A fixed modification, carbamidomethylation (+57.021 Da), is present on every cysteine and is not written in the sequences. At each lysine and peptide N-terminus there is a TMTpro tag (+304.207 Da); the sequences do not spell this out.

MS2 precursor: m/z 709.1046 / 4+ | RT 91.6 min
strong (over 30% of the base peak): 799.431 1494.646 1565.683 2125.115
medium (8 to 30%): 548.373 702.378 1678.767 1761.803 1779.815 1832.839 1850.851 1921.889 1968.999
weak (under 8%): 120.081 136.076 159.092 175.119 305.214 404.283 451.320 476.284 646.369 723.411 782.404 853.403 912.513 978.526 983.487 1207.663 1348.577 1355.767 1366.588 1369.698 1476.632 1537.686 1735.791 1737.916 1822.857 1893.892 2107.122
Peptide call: VSCSDNEFTQALTAAIPPESLTR with a sodium ion in place of a proton (+21.982 Da) (unlocalised)
Match probability: 90%
Source protein: MICOS complex subunit Mic60 (Immt, Q3KR86)
Labelled peaks: 120.081 F immonium | 175.119 y1 | 305.214 intact tag | 404.283 b1 | 476.284 y4 | 702.378 y6 | 782.404 y7-NH3 | 799.431 y7 | 853.403 b5 | 912.513 y8 | 1348.577 b9-H2O | 1366.588 b9 | 1476.632 b10-H2O | 1494.646 b10 | 1537.686 a11 | 1565.683 b11 | 1678.767 b12 | 1761.803 b13-H2O | 1779.815 b13 | 1822.857 a14 | 1832.839 b14-H2O | 1850.851 b14 | 1893.892 a15 | 1921.889 b15

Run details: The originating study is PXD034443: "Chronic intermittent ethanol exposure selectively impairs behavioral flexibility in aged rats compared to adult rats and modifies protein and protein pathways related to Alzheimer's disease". Biological source: Rattus norvegicus. Sample details: material: hippocampus; time: aged (70 weeks old at start); tmt mix: ethanol gavage and water gavage rats; fraction: 24. The proteins had been digested by trypsin. Spectra were acquired on Q Exactive HF.